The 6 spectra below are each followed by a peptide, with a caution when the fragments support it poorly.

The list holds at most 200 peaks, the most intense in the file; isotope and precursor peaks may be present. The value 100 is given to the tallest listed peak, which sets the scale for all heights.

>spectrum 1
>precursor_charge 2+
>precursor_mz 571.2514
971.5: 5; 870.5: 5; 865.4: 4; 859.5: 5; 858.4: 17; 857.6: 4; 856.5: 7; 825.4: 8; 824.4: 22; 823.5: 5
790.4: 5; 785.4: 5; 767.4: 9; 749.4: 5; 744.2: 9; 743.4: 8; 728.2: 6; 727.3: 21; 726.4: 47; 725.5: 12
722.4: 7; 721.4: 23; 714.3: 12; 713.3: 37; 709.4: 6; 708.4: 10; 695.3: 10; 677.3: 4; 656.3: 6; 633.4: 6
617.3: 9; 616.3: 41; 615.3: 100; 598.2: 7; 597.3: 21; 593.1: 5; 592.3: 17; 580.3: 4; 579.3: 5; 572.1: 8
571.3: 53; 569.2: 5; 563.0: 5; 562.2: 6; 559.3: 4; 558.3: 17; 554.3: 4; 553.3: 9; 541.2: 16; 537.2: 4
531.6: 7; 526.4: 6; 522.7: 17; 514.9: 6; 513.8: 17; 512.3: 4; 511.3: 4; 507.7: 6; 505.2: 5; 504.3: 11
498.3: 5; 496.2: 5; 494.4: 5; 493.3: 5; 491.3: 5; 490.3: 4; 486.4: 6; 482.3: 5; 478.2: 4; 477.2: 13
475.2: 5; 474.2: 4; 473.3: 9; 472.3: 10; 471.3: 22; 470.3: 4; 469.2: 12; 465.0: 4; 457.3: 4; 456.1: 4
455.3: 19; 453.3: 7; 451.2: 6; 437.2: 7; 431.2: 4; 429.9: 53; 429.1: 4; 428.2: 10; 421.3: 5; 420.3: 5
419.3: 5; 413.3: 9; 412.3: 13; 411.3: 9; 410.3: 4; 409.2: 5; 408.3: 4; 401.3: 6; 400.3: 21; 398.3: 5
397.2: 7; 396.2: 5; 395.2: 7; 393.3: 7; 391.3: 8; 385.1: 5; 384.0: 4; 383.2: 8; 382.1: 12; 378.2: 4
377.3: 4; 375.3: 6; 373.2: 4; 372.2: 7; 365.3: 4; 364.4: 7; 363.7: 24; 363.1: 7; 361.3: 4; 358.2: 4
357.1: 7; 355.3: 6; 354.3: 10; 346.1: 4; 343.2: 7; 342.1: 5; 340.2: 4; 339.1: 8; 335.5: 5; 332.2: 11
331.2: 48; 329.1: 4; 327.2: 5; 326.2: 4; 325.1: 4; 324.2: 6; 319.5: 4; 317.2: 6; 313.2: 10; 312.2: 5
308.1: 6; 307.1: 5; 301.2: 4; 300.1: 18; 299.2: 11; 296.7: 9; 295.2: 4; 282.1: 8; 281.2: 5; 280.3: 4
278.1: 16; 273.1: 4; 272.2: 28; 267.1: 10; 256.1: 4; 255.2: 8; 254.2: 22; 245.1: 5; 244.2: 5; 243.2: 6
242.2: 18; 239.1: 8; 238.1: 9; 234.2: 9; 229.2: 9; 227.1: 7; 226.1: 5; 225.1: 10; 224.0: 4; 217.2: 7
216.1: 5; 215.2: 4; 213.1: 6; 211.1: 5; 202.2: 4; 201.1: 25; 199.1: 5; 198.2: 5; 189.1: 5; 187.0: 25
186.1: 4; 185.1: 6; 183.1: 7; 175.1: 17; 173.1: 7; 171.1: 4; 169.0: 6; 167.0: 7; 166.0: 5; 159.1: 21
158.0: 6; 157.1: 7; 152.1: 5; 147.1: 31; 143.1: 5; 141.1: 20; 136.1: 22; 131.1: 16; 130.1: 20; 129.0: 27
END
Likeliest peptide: unidentified

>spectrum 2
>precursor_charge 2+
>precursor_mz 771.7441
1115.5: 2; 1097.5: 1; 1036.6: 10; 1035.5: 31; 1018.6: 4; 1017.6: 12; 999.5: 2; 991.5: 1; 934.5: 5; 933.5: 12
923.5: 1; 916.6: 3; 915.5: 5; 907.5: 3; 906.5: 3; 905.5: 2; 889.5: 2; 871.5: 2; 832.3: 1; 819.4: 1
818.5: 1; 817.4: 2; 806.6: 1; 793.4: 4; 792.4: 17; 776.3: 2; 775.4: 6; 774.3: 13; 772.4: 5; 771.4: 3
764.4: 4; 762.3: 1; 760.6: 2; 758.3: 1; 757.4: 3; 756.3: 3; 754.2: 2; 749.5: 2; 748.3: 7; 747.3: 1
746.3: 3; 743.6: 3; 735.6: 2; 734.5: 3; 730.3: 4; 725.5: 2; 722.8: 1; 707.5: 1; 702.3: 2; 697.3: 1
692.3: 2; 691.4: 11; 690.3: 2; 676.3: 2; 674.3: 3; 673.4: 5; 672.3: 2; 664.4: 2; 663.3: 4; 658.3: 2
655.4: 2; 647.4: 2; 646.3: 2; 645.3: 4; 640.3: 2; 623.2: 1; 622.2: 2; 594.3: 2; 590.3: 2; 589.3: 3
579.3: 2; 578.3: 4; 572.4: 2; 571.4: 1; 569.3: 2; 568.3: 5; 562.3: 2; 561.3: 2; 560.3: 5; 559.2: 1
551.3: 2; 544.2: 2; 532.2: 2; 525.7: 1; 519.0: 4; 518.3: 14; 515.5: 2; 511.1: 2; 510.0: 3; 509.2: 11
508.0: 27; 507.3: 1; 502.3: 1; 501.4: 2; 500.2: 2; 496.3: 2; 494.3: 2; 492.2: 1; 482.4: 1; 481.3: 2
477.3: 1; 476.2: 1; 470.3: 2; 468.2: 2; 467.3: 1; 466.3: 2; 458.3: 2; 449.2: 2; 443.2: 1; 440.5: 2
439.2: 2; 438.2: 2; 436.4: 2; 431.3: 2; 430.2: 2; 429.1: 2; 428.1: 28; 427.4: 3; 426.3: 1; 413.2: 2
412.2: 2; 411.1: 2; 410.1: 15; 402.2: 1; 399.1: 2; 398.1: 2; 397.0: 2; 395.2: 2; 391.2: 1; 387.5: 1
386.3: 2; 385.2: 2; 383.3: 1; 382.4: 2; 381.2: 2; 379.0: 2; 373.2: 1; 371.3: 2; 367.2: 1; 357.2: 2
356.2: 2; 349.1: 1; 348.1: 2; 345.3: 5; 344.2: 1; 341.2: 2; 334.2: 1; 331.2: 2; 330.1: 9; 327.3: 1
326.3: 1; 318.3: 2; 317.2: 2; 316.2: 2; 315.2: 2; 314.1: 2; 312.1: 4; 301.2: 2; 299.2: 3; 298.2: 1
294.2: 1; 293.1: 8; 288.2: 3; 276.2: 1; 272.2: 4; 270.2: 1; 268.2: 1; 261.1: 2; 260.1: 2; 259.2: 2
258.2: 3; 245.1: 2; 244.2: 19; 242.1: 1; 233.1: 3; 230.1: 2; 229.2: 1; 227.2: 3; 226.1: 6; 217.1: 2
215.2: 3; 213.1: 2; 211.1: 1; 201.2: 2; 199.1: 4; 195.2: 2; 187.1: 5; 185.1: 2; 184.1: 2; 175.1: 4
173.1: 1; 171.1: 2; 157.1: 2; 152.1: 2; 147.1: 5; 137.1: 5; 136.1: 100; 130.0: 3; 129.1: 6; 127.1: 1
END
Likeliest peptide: NKMES[Phospho]S[Phospho]VT[Phospho]T[Phospho]PK isolated at M+1 (near certain, 99%)
Modified residues: phosphorylation on S5, phosphorylation on S6, phosphorylation on T8 and phosphorylation on T9; Formula: C50H92N14O31P4S; Order not shown by the fragments: N1-T9
Annotation:
- 129.1: y(1)-18
- 147.1: y(1)
- 215.2: a(2)
- 244.2: y(2)
- 356.2: b(3)-18
- 508.0: y(4)-98
- 509.2: y(4)-98 M+1
- 774.3: y(6)-98
- 775.4: y(6)-98 M+1

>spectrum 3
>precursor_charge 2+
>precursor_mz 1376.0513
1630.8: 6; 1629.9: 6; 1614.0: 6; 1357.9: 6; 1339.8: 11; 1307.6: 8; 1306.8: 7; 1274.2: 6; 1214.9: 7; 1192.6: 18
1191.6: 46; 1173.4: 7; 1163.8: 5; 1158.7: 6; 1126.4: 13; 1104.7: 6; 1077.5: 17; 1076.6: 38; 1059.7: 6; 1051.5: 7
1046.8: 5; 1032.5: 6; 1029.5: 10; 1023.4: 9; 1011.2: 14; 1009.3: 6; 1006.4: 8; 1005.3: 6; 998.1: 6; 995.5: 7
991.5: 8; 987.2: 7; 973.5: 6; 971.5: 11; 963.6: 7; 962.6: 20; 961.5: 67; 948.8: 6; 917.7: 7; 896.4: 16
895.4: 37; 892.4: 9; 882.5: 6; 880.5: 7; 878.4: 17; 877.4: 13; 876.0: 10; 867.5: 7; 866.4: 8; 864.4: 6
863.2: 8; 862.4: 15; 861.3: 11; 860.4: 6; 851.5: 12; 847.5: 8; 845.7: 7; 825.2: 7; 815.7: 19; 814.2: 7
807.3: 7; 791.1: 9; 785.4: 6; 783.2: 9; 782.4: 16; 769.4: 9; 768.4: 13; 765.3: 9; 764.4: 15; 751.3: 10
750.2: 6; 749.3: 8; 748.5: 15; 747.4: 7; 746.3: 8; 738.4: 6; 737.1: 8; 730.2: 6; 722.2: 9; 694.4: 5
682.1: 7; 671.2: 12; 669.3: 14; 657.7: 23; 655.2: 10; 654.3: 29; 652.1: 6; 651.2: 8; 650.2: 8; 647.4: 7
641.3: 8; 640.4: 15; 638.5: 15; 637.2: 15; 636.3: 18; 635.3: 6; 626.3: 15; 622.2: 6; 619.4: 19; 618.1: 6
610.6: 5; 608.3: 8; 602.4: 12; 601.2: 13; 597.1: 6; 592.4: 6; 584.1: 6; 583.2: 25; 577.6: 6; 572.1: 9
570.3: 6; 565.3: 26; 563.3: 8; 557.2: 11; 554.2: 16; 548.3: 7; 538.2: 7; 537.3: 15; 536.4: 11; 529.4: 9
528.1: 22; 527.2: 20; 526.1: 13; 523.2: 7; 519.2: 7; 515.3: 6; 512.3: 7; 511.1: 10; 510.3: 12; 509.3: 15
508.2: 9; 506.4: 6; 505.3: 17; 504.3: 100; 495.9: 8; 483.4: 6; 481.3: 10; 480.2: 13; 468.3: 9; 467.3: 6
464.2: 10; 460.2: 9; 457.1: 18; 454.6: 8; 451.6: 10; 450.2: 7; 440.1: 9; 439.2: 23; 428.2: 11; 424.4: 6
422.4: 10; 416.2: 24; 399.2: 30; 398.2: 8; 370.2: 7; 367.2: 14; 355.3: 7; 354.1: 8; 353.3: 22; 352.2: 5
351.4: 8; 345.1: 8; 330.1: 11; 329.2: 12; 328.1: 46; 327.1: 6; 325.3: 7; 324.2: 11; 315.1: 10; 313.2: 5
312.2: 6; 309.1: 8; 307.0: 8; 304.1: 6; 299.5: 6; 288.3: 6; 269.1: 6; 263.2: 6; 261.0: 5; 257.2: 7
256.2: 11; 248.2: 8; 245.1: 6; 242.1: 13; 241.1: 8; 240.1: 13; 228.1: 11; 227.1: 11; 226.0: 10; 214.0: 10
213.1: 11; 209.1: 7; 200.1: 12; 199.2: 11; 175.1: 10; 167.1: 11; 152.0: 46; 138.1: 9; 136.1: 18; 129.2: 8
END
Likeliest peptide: GS[Phospho]EPDDAQLQPPEDDDVNEDTVER isolated at M+1 (near certain, 98%)
Modified residues: phosphorylation on S2; Formula: C107H165N30O53P; Protein match: RELT-like protein 2 (Rell2, Q8BRJ3); Order not shown by the fragments: G1-E3, P4-D14, T21-V22
Annotation:
- 175.1: y(1)
- 256.2: b(3)-98
- 304.1: y(2)
- 353.3: b(4)-98
- 354.1: b(3)
- 468.3: b(5)-98
- 504.3: y(4)
- 505.3: y(4) M+1
- 583.2: b(6)-98
- 584.1: b(6)-98 M+1
- 619.4: y(5)
- 654.3: b(7)-98
- 655.2: b(7)-98 M+1
- 748.5: y(6)
- 749.3: y(6) M+1
- 782.4: b(8)-98
- 783.2: b(8)-98 M+1
- 862.4: y(7)
- 895.4: b(9)-98
- 896.4: b(9)-98 M+1
- 961.5: y(8)
- 962.6: y(8) M+1
- 1023.4: b(10)-98
- 1076.6: y(9)
- 1077.5: y(9) M+1
- 1191.6: y(10)
- 1192.6: y(10) M+1

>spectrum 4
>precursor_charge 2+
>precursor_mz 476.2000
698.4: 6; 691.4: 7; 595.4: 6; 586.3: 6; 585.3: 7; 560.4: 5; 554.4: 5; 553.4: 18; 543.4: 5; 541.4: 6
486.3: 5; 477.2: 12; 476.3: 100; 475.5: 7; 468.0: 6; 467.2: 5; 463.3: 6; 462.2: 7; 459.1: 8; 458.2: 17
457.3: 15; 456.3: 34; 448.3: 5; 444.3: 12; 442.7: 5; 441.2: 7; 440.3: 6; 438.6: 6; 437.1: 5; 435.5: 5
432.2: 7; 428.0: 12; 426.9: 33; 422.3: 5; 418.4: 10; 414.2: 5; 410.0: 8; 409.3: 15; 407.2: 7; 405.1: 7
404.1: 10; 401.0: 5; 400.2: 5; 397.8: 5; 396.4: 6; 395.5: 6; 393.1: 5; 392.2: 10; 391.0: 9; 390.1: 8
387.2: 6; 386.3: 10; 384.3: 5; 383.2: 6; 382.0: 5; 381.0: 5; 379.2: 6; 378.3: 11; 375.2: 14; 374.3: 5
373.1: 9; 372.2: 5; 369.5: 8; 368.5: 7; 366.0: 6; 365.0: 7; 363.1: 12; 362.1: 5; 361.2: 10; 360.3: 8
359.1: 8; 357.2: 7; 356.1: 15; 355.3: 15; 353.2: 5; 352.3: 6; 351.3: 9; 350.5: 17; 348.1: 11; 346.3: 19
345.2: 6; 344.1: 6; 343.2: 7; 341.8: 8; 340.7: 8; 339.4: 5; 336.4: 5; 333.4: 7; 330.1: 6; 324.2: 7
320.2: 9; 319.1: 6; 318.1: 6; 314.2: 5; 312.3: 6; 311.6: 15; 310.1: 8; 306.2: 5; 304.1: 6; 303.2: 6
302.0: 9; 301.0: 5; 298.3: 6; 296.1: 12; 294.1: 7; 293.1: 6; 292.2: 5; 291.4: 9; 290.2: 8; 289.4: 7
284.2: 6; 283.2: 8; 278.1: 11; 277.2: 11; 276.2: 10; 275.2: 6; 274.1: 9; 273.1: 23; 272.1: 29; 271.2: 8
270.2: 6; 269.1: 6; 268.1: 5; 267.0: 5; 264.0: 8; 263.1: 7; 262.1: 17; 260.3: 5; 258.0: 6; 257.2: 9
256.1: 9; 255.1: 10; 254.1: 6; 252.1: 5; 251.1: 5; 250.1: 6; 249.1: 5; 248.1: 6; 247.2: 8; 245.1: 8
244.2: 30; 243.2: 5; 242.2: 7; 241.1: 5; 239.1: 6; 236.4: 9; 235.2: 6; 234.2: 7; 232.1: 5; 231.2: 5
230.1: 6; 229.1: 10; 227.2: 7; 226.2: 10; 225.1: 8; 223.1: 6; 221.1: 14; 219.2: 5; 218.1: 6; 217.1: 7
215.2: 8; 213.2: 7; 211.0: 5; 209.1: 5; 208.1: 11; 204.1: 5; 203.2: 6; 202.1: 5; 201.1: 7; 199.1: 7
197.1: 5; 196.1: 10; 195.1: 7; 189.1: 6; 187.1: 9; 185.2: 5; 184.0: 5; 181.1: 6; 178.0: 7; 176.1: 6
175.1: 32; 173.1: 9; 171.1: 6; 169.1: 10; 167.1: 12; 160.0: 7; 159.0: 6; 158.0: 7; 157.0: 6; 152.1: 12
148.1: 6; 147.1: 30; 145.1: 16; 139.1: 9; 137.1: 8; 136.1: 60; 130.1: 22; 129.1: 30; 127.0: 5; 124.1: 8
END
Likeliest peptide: SGSS[Phospho]PPSPR (very likely, 85%); or SGS[Phospho]SPPSPR (long shot, 10%)
Modified residues: phosphorylation on S4; Formula: C35H59N12O17P; Protein match: Syntabulin (Sybu, Q8BHS8); Order not shown by the fragments: S1-G2
Annotation, taking the likeliest candidate:
- 127.0: b(2)-18
- 145.1: b(2)
- 175.1: y(1)
- 232.1: b(3)
- 272.1: y(2)
- 359.1: y(3)
- 381.0: b(4)-18
- 426.9: p-98^2
- 456.3: y(4)
- 467.2: p-18^2
- 553.4: y(5)
- 554.4: y(5) M+1

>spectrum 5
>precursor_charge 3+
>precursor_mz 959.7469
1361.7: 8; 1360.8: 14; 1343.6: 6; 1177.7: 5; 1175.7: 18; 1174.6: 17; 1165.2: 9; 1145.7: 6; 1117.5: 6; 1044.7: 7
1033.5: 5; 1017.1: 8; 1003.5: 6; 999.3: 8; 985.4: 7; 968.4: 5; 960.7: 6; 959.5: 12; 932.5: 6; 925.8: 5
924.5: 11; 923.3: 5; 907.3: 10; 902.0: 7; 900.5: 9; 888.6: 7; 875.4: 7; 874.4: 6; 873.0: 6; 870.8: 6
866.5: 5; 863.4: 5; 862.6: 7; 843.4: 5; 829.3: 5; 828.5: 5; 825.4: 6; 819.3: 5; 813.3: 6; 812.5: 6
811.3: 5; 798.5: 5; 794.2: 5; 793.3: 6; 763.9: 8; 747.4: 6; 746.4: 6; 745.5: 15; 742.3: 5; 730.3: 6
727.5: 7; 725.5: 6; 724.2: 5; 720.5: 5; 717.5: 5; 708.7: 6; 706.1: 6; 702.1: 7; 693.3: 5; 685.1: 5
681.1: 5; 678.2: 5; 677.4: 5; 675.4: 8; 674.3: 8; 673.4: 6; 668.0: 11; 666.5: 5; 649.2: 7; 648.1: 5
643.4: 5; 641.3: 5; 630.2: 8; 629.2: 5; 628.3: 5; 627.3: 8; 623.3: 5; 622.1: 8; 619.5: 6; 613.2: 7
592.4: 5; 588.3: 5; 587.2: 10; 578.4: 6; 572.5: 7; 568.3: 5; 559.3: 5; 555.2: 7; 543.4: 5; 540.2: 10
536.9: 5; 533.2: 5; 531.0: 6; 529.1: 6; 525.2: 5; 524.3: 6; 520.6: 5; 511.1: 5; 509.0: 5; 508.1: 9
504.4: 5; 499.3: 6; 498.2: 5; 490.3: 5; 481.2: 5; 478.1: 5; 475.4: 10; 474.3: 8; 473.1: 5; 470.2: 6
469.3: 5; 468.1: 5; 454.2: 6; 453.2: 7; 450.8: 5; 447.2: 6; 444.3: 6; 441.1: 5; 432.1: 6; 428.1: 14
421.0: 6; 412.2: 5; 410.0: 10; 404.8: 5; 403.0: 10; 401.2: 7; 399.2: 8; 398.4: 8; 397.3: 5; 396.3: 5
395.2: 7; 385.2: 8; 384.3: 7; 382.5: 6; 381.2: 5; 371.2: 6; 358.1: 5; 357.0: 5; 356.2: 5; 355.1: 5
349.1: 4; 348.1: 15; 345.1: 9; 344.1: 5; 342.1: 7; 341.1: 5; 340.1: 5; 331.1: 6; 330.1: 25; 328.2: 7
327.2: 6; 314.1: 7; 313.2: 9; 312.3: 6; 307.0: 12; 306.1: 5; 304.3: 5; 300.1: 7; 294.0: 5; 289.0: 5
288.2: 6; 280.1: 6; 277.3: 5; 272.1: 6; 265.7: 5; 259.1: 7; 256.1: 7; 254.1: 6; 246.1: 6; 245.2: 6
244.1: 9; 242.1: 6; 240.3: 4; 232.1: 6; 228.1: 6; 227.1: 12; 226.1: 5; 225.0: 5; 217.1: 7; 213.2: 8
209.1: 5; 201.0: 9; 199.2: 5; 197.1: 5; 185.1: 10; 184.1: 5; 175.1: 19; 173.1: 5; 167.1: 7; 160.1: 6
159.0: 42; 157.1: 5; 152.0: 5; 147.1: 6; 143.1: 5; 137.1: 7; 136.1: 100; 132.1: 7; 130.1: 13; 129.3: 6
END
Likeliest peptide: IASEDEDT[Phospho]VGSWFWGNEEASLEAVR (toss-up, 45%); or IASEDEDTVGS[Phospho]WFWGNEEASLEAVR (toss-up, 45%); or IAS[Phospho]EDEDTVGSWFWGNEEASLEAVR (long shot, 5%)
Protein match: G-protein coupled receptor-associated sorting protein 1 (Gprasp1, Q5U4C1)
Annotation, taking the likeliest candidate:
- 159.0: imm(W)
- 175.1: y(1)
- 185.1: b(2)
- 244.1: a(3)
- 272.1: b(3)
- 345.1: y(3)
- 401.2: b(4)
- 474.3: y(4)
- 587.2: y(5)
- 588.3: y(5) M+1
- 627.3: b(6)-18
- 674.3: y(6)
- 745.5: y(7)
- 746.4: y(7) M+1
- 874.4: y(8)
- 1003.5: y(9)
- 1174.6: y(11)
- 1360.8: y(12)
- 1361.7: y(12) M+1

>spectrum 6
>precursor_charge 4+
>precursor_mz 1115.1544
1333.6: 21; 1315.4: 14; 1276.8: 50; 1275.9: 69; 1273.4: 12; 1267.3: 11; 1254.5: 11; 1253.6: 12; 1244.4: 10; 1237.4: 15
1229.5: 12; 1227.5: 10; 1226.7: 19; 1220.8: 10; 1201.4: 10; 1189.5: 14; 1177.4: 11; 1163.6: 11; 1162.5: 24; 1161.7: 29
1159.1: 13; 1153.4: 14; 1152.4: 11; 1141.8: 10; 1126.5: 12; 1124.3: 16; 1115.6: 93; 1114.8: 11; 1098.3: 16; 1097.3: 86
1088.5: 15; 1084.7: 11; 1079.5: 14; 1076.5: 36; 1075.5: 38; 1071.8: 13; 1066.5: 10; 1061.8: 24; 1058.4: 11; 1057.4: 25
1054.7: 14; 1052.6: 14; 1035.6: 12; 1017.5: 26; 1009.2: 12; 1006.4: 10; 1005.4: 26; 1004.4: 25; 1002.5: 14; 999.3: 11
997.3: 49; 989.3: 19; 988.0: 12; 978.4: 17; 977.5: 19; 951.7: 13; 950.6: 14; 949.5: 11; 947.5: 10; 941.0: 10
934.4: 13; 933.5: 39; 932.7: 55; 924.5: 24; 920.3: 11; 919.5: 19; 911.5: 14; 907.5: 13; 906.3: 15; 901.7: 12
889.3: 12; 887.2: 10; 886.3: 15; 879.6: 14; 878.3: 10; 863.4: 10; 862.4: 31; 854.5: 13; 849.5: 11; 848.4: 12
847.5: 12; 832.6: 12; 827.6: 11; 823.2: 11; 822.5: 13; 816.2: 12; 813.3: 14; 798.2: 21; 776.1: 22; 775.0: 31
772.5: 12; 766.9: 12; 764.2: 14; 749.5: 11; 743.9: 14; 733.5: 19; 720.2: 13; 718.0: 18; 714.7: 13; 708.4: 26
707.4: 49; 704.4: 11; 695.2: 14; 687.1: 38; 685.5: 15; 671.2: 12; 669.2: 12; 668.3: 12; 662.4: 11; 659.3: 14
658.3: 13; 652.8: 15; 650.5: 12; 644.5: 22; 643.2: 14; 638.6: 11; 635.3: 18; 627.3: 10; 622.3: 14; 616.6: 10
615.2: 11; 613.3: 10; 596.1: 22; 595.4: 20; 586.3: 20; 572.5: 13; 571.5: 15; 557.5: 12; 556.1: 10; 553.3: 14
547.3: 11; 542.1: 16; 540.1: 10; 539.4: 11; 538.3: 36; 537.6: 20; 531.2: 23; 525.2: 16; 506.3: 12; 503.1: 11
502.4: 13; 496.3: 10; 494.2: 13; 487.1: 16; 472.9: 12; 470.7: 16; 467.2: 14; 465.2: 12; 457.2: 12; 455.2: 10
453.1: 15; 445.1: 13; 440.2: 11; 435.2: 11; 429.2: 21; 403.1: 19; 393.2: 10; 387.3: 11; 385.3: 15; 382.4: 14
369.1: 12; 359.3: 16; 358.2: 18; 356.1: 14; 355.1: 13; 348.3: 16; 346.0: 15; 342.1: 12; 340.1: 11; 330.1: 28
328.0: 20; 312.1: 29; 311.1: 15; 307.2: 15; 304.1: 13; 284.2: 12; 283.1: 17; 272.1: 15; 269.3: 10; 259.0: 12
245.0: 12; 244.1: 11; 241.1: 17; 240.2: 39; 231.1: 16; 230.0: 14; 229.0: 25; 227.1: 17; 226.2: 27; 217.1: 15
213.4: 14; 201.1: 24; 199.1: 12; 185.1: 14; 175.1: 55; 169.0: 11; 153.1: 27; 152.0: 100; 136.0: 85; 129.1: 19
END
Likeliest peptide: no reliable match

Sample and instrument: Source organism: Mus musculus. Recorded on Orbitrap Fusion Lumos. Fragment masses are of low resolution, good to about 0.5 m/z.